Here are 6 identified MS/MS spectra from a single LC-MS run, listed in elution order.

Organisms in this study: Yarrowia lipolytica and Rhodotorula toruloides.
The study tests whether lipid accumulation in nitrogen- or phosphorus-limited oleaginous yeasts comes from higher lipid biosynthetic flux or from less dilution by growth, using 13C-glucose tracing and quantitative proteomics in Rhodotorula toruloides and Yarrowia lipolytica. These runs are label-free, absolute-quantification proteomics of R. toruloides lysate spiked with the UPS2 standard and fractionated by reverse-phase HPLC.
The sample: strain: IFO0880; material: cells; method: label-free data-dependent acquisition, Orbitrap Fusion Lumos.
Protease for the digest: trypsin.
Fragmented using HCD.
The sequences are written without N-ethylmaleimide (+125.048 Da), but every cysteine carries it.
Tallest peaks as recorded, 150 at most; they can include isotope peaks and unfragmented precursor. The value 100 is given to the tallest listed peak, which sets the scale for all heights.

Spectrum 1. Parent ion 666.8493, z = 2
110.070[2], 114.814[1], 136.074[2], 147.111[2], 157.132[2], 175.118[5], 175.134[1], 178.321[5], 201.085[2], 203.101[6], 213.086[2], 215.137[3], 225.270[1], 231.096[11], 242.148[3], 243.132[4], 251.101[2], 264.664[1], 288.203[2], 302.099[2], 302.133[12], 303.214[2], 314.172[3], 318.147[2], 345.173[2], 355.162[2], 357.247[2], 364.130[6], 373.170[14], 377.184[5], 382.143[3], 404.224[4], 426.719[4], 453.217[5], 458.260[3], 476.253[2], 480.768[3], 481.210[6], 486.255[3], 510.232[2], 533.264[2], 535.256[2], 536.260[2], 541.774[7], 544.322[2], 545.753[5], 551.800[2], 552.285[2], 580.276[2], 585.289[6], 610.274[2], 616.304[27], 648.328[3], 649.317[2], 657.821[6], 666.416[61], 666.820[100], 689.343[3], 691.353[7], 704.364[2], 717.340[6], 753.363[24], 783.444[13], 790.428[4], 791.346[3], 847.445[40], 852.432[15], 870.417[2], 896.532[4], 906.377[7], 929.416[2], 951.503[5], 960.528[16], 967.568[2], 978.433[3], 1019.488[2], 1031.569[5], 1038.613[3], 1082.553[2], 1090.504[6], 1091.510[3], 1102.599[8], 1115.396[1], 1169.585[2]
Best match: TEAAIGVM(ox)QQIR - 0.99
Mods: oxidation on M8
Precursor error: -2.0 ppm
Residues the ladder does not order: T1-E2
Fragment ions:
175.118,y1
203.101,a2
213.086,b2-H2O
231.096,b2
242.148,int(AIG)
288.203,y2
302.133,b3
355.162,b4-H2O
373.170,b4
458.260,a5
480.768,y8^2+
486.255,b5
544.322,y4
551.800,y10^2+
691.353,y5
783.444,y7-CH4SO
790.428,y6
847.445,y7
896.532,y8-CH4SO
960.528,y8
967.568,y9-CH4SO
1031.569,y9
1102.599,y10

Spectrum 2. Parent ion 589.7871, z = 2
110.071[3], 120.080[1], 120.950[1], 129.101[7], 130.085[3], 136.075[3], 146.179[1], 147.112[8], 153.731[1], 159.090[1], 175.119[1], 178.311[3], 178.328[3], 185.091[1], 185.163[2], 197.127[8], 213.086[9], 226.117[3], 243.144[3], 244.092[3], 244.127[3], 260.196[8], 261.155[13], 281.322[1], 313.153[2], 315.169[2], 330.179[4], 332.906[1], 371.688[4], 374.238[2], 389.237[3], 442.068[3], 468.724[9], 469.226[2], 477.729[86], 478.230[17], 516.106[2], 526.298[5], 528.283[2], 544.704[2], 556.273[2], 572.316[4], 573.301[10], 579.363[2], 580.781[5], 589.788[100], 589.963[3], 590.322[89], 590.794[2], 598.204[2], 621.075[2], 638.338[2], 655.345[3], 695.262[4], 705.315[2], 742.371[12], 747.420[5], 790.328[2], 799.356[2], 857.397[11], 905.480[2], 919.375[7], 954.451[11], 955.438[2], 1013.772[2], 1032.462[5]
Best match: (pyro)-QLPDSEHELK - 0.99
Mods: cyclisation to pyroglutamate on the N-terminus
Precursor error: -1.6 ppm
Residues the ladder does not order: Q1-L2
Fragment ions:
110.071,imm(H)
129.101,y1-H2O
130.085,y1-NH3
147.112,y1
185.091,int(PD-CO)
197.127,a2
213.086,int(PD)
260.196,y2
371.688,y6^2+
389.237,y3
468.724,y8-H2O^2+
469.226,y8-H2O^2+ 13C
477.729,y8^2+
478.230,y8^2+ 13C
526.298,y4
580.781,precursor-H2O^2+
589.788,precursor^2+
655.345,y5
695.262,int(PDSEHE)
742.371,y6
790.328,b7
857.397,y7
919.375,b8
954.451,y8
1032.462,b9

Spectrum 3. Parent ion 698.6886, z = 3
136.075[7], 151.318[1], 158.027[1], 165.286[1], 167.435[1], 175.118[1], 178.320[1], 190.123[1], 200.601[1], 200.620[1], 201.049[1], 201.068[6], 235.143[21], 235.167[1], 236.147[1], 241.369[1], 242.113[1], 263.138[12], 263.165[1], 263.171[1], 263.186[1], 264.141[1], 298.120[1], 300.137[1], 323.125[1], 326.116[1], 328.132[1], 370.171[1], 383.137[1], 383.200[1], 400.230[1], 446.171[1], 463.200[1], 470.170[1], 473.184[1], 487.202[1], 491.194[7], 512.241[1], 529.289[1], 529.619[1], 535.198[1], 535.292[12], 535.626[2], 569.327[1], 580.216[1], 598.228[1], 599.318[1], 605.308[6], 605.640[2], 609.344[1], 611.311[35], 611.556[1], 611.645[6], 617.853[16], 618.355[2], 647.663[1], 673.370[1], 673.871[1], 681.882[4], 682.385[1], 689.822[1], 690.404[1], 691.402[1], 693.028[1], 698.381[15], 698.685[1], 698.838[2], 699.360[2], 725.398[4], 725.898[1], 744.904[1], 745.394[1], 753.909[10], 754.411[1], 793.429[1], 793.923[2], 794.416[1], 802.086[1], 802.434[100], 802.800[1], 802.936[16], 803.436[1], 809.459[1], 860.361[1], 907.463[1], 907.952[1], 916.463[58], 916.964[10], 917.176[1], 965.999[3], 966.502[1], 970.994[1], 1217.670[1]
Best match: YVCPGSQPATRPIQAPQR - 0.90
Mods: only the fixed ones
Precursor error: -1.8 ppm
Residues the ladder does not order: A9-R11, P12-A15, P16-Q17
Fragment ions:
136.075,imm(Y)
175.118,y1
200.620,y3^2+
235.143,a2
236.147,a2 13C
242.113,int(PGS)
263.138,b2
298.120,int(CP-CO)
300.137,int(VC-CO)
326.116,int(CP)
328.132,int(VC)
370.171,int(PGSQ)
383.137,int(CPG)
383.200,y3-NH3
400.230,y3
463.200,a3
470.170,int(CPGS)
473.184,b3-H2O
491.194,b3
535.292,y15^3+
535.626,y15^3+ 13C
569.327,y10^2+
609.344,y11-NH3^2+
611.311,y16^3+
611.645,y16^3+ 13C
617.853,y11^2+
618.355,y11^2+ 13C
673.370,y12-NH3^2+
673.871,y12-NH3^2+ 13C
681.882,y12^2+
682.385,y12^2+ 13C
698.685,precursor^3+
725.398,y13^2+
725.898,y13^2+ 13C
744.904,y14-H2O^2+
745.394,y14-NH3^2+
753.909,y14^2+
754.411,y14^2+ 13C
793.429,y15-H2O^2+
793.923,y15-NH3^2+
802.434,y15^2+
802.936,y15^2+ 13C
803.436,y15^2+ 13C2
809.459,y7
860.361,b7
907.463,y16-H2O^2+
907.952,y16-NH3^2+
916.463,y16^2+
916.964,y16^2+ 13C
965.999,y17^2+
966.502,y17^2+ 13C
1217.670,y11-NH3

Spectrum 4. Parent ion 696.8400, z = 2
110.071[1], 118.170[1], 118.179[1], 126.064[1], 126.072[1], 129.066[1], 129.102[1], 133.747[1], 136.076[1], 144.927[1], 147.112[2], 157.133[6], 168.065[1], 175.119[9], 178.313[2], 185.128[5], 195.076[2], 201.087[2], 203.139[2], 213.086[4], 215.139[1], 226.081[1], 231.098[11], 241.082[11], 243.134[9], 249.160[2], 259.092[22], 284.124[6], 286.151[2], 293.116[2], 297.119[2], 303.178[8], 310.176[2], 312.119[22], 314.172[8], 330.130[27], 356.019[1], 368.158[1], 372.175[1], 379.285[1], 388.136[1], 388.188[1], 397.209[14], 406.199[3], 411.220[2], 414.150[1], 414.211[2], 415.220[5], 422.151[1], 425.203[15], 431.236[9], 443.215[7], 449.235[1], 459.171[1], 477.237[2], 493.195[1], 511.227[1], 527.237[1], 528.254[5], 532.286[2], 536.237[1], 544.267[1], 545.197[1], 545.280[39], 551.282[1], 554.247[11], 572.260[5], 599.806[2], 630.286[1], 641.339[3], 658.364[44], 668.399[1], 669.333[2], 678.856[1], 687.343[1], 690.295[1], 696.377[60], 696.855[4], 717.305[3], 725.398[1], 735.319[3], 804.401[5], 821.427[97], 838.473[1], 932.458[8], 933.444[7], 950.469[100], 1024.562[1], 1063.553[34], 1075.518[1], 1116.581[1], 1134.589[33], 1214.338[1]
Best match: EEALEYLNQQR - 0.99
Mods: none
Precursor error: -1.9 ppm
Residues the ladder does not order: none
Fragment ions:
136.076,imm(Y)
157.133,int(AL-CO)
175.119,y1
185.128,int(AL)
201.087,int(EA)
215.139,int(LE-CO)
231.098,a2
241.082,b2-H2O
243.134,int(LE)
259.092,b2
286.151,y2-NH3
303.178,y2
312.119,b3-H2O
314.172,int(EAL)
330.130,b3
388.188,int(LEY-H2O)
406.199,int(LEY)
411.220,y6^2+
414.211,y3-NH3
415.220,a4
425.203,b4-H2O
431.236,y3
443.215,b4
477.237,int(ALEY)
528.254,y4-NH3
532.286,y8^2+
545.280,y4
554.247,b5-H2O
572.260,b5
641.339,y5-NH3
658.364,y5
717.305,b6-H2O
735.319,b6
804.401,y6-NH3
821.427,y6
932.458,y7-H2O
933.444,y7-NH3
950.469,y7
1063.553,y8
1116.581,y9-H2O
1134.589,y9

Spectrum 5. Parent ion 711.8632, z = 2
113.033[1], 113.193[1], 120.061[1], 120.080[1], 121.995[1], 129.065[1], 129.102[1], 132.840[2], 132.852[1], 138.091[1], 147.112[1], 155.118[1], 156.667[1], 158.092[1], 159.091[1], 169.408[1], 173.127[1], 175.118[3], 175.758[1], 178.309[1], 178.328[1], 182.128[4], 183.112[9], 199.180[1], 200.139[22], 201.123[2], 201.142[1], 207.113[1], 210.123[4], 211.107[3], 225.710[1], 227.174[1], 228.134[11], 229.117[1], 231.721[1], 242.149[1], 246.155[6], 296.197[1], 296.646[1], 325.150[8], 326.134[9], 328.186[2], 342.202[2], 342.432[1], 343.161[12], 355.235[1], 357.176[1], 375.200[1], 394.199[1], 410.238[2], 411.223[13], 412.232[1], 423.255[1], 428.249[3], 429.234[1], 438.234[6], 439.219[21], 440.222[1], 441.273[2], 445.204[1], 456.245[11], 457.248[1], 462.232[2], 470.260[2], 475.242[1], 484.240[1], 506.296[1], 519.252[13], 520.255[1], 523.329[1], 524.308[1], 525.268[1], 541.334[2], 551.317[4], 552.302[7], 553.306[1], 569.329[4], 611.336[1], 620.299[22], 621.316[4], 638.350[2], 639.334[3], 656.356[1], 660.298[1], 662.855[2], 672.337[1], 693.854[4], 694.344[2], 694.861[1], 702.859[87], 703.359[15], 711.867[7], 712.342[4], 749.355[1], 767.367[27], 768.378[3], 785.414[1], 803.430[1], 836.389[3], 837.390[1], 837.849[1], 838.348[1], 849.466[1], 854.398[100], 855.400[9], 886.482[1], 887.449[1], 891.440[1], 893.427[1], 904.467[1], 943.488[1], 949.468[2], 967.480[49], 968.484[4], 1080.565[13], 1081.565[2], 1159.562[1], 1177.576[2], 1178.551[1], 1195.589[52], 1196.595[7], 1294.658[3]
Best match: QVDLLSFTGSEAR - 0.99
Mods: none
Precursor error: -2.3 ppm
Residues the ladder does not order: none
Fragment ions:
120.080,imm(F)
158.092,y1-NH3
173.127,int(LS-CO)
175.118,y1
183.112,int(LS-H2O)
199.180,int(LL-CO)
200.139,a2
201.123,int(LS)
201.142,a2 13C
210.123,b2-H2O
211.107,b2-NH3
227.174,int(LL)
228.134,b2
229.117,int(DL)
246.155,y2
325.150,b3-H2O
326.134,b3-NH3
328.186,int(VDL)
342.202,int(DLL)
343.161,b3
375.200,y3
428.249,a4
429.234,int(DLLS)
438.234,b4-H2O
439.219,b4-NH3
440.222,b4-NH3 13C
441.273,int(VDLL)
445.204,y4-NH3
456.245,b4
457.248,b4 13C
462.232,y4
475.242,y9-H2O^2+
484.240,y9^2+
519.252,y5
520.255,y5 13C
541.334,a5
551.317,b5-H2O
552.302,b5-NH3
553.306,b5-NH3 13C
569.329,b5
620.299,y6
638.350,b6-H2O
639.334,b6-NH3
656.356,b6
702.859,precursor-H2O^2+
703.359,precursor-H2O^2+ 13C
711.867,precursor^2+
749.355,y7-H2O
767.367,y7
785.414,b7-H2O
803.430,b7
836.389,y8-H2O
837.390,y8-H2O 13C
854.398,y8
855.400,y8 13C
887.449,b8-NH3
904.467,b8
943.488,b9-H2O
949.468,y9-H2O
967.480,y9
968.484,y9 13C
1080.565,y10
1081.565,y10 13C
1159.562,b11-H2O
1177.576,b11
1195.589,y11
1196.595,y11 13C
1294.658,y12

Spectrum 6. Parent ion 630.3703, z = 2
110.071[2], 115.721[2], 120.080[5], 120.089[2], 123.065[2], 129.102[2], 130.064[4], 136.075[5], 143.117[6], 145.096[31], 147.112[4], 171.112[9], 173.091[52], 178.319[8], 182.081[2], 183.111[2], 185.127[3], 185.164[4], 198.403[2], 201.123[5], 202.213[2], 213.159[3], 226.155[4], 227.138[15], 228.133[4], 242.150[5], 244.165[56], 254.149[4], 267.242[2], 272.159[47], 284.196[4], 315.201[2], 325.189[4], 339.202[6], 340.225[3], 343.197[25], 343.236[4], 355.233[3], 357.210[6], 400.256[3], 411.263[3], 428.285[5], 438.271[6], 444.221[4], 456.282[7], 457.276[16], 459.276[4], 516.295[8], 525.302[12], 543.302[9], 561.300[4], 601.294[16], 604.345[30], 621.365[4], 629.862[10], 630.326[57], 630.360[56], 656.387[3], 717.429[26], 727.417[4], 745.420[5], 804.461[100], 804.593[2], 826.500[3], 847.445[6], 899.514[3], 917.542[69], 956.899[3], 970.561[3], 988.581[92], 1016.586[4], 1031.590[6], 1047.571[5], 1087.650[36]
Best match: TAVALSLFGGVPK - 0.99
Mods: none
Precursor error: -2.0 ppm
Residues the ladder does not order: T1-A2
Fragment ions:
120.080,imm(F)
129.102,y1-H2O
143.117,int(AV-CO)
145.096,a2
147.112,y1
171.112,int(AV)
173.091,b2
183.111,int(LS-H2O)
185.127,int(AL)
201.123,int(LS)
226.155,y2-H2O
227.138,y2-NH3
242.150,int(AVA)
244.165,y2
254.149,b3-H2O
272.159,b3
284.196,int(VAL)
315.201,a4
325.189,b4-H2O
343.197,b4
343.236,y3
355.233,int(AVAL)
400.256,y4
428.285,a5
438.271,b5-H2O
456.282,b5
457.276,y5
459.276,y9^2+
525.302,b6-H2O
604.345,y6
621.365,precursor-H2O^2+
717.429,y7
804.461,y8
917.542,y9
970.561,y10-H2O
988.581,y10
1016.586,b11
1087.650,y11